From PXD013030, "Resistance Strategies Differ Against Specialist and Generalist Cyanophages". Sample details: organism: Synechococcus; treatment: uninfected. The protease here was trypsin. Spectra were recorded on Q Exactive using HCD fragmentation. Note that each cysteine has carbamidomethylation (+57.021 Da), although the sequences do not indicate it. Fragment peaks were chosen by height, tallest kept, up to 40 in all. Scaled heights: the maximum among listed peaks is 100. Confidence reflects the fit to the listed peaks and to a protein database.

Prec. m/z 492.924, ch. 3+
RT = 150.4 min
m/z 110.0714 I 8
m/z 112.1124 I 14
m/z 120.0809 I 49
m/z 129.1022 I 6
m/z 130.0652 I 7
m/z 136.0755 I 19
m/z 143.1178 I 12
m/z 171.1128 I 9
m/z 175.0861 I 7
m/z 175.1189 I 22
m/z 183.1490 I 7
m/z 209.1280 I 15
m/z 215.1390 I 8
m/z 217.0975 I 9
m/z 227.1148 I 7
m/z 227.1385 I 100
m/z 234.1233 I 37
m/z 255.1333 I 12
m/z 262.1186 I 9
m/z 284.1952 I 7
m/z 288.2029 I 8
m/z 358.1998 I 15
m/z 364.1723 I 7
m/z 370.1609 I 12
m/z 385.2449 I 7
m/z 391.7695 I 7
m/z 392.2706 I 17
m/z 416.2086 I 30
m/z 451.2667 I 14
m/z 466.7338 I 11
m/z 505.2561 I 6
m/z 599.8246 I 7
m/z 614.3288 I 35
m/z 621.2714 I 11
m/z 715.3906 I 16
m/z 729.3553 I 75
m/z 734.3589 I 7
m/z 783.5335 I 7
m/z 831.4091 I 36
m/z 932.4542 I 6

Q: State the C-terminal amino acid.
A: Alanine [A].

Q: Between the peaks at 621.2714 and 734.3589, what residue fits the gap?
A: For a gap of 113.0875, the match is leucine or isoleucine (L/I), with residue mass 113.0841.

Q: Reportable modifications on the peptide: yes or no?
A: Negative.

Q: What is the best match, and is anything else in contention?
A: {"NFGLLTPIEQHHA": "confident"}

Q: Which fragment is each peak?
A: Imm-F = 120.08, a2 = 234.12, y7 = 831.41, y7++ = 416.21, y8++ = 466.73, y5 = 621.27, b2 = 262.12, Imm-H = 110.07, internal GLL = 284.20, y2 = 227.11, internal GLLT = 385.24, y6 = 734.36, y3 = 364.17, y8 = 932.45